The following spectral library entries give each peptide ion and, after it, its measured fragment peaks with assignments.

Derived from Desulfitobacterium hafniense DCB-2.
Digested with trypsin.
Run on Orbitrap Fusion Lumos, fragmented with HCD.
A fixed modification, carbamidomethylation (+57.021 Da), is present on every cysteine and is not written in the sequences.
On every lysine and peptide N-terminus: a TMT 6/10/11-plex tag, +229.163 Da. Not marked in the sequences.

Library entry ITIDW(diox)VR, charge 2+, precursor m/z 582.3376
102.06	5	?
107.12	5	?
110.07	14	?
116.07	13	?
120.08	10	?
136.08	8	?
146.06	8	?
158.09	14	y1-17
173.15	8	?
174.06	36	?
174.08	6	?
175.12	54	y1
178.25	85	?
178.26	10	?
180.00	5	?
186.15	6	?
187.14	8	?
188.16	11	?
202.05	12	?
215.14	7	?
225.10	8	?
229.17	5	?
230.17	100	tag ion
234.13	7	?
248.64	19	?
257.16	8	y2-17
259.82	5	?
273.12	14	?
274.19	11	y2
274.29	5	?
300.32	6	?
315.26	29	a1
334.10	9	?
343.26	18	b1
345.20	7	?
348.20	47	?
376.28	16	?
444.30	24	b2
475.23	65	y3-17
485.26	7	?
489.36	11	?
492.26	44	y3
512.11	5	?
522.33	8	?
548.24	8	int(TIDW(diox))
557.39	12	b3
602.06	6	?
621.56	5	?
641.87	6	?
661.20	6	?
672.42	37	b4
689.44	41	?
705.84	6	?
720.37	11	y5
821.42	35	y6
862.49	10	a5
890.49	24	b5
934.50	12	?
988.51	8	?
996.32	5	?
1005.54	34	?
1006.54	66	?
1008.55	24	?
1083.58	5	?
Posterior probability: 0.90

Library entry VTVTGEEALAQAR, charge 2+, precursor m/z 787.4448
101.14	3	?
101.20	3	?
102.06	4	immonium E
107.00	4	?
108.12	3	?
108.50	3	?
110.07	5	?
112.09	3	immonium R-17
113.36	3	?
113.38	4	?
116.07	5	?
120.38	4	?
122.05	3	?
133.37	5	?
158.09	10	y1-17
173.15	10	?
175.12	30	y1
176.12	6	?
176.16	5	?
178.25	72	?
180.08	5	?
200.10	8	?
202.91	5	?
212.99	4	?
221.00	5	?
226.12	7	?
226.34	5	?
227.55	6	?
230.17	100	tag ion
257.56	5	?
268.93	6	?
301.25	19	a1
329.24	24	b1
338.18	5	?
357.46	5	?
377.45	6	?
430.29	28	b2
430.80	6	?
529.36	9	b3
560.70	5	?
629.38	9	y6
630.41	12	b4
688.43	8	?
690.86	8	?
758.42	7	y7
816.47	10	b6
945.51	10	b7
946.52	12	b7+i
1016.55	10	b8
1017.55	19	?
1034.05	6	?
1046.53	14	?
1145.60	9	?
1246.65	19	?
1339.37	7	?
1416.76	17	?
1417.75	21	?
1419.76	14	?
1420.76	18	?
Posterior probability: 0.99

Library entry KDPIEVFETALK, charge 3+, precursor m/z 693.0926
120.08	9	immonium F
120.40	7	?
136.40	6	?
145.62	6	?
145.69	5	?
155.84	6	?
155.90	7	?
155.91	7	?
167.18	7	?
178.25	91	?
178.26	25	?
186.70	5	?
196.18	7	?
202.33	5	?
211.40	5	?
217.25	7	?
230.17	31	tag ion
270.91	7	?
285.86	8	?
293.75	6	?
315.74	13	?
324.91	7	?
327.78	9	?
342.96	8	?
351.73	100	b2(2+)
356.27	8	?
363.21	7	?
376.28	33	y1
398.89	6	?
411.26	6	?
442.81	20	?
456.80	19	b4(2+)
489.36	11	y2
507.04	6	?
507.33	13	?
509.47	7	?
512.06	7	?
521.32	61	b5(2+)
556.86	11	?
560.40	20	y3
570.86	19	b6(2+)
630.39	8	?
644.39	12	b7(2+)
661.45	23	y4
702.46	11	b2
740.66	6	?
743.01	7	?
750.93	9	?
759.94	6	?
790.49	19	y5
797.44	7	?
910.53	7	?
937.56	25	y6
960.57	9	?
962.07	9	?
1036.62	11	y7
1038.52	8	?
1042.65	8	?
1166.68	8	?
1214.64	7	?
1323.49	8	?
1375.81	13	y10
1811.47	8	?
1842.04	8	?
Posterior probability: 0.99